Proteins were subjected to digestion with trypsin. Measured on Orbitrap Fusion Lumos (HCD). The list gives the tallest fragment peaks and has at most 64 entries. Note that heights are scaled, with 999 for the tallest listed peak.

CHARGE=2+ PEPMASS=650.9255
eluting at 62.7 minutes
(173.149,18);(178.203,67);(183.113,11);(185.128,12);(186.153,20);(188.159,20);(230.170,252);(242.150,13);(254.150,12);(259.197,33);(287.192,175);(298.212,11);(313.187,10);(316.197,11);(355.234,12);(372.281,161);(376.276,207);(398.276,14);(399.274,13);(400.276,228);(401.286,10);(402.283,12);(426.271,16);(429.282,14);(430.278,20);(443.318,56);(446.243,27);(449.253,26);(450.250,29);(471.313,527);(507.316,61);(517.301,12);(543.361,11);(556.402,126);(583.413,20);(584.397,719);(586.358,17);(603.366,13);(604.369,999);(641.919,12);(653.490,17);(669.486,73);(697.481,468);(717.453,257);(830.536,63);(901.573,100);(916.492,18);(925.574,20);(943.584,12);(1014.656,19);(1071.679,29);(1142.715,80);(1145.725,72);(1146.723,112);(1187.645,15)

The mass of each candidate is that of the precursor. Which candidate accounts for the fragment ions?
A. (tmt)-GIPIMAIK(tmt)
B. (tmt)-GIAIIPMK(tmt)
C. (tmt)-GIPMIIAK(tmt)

B; (tmt)-GIAIIPMK(tmt). Ion types: b and y; matched: 6 for A, 13 for B and 6 for C.

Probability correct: 99%
Fragment annotation:
185.13,internal IA
230.17,tag ion
259.20,a1
287.19,b1
298.21,internal IAI
372.28,a2
376.28,y1
400.28,b2
443.32,a3
471.31,b3
507.32,y2
556.40,a4
584.40,b4
586.36,y3-H2O
604.37,y3
641.92,p-H2O++
669.49,a5
697.48,b5
717.45,y4
830.54,y5
901.57,y6
925.57,b7
1014.66,y7